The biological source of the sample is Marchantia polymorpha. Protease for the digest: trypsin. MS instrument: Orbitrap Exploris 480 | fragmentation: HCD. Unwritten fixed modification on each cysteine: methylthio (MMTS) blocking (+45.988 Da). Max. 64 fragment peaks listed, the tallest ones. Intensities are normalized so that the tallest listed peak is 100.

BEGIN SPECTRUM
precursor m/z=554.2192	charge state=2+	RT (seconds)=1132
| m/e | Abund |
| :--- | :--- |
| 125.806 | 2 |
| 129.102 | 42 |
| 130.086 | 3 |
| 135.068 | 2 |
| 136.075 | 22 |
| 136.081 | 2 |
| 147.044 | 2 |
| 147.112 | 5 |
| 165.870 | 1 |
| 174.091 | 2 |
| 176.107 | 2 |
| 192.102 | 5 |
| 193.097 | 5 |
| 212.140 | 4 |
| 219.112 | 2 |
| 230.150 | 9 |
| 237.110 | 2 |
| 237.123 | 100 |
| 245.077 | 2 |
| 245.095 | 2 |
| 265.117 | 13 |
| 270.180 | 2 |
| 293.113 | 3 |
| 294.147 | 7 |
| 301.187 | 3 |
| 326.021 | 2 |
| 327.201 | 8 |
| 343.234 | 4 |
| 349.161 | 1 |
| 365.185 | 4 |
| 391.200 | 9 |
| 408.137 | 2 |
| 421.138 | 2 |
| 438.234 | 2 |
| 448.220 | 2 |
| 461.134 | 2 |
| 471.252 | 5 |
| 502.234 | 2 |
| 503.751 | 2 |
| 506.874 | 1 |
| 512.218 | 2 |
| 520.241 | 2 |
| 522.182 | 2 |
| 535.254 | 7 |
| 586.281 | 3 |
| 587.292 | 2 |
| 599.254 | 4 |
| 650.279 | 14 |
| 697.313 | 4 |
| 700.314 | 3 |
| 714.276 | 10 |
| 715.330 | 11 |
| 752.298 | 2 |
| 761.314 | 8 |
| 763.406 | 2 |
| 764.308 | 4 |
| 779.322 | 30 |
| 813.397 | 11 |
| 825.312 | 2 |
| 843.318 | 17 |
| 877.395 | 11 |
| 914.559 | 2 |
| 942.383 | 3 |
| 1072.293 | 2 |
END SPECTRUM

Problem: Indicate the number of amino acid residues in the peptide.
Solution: Number of residues: 9.

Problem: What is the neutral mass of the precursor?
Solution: 1106.424 Da, which is the difference m/z − 1.00728 multiplied by 2.

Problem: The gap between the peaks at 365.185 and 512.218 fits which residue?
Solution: Difference 147.033, in line with methionine (M) with oxidation (residue mass 147.035).

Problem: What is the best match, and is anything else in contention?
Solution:
1) TYEDSM[+15.9949]AM[+15.9949]K	confident, 99%

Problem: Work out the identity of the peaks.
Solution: y(1)-H2O at 129.102; y(1)-NH3 at 130.086; Y immonium at 136.075; y(1) at 147.112; y(2)-CH4SO at 230.150; a(2) at 237.123; int(ED) at 245.077; b(2) at 265.117; int(YE) at 293.113; y(2) at 294.147; y(3)-CH4SO at 301.187; y(3) at 365.185; int(YED) at 408.137; int(DSM[+15.9949]A) at 421.138; y(4)-CH4SO at 448.220; y(4) at 512.218; y(5)-CH4SO at 535.254; y(5) at 599.254; y(6)-CH4SO at 650.279; y(6) at 714.276; y(7)-CH4SO at 779.322; y(7)-H2O at 825.312; y(7) at 843.318; y(8)-CH4SO at 942.383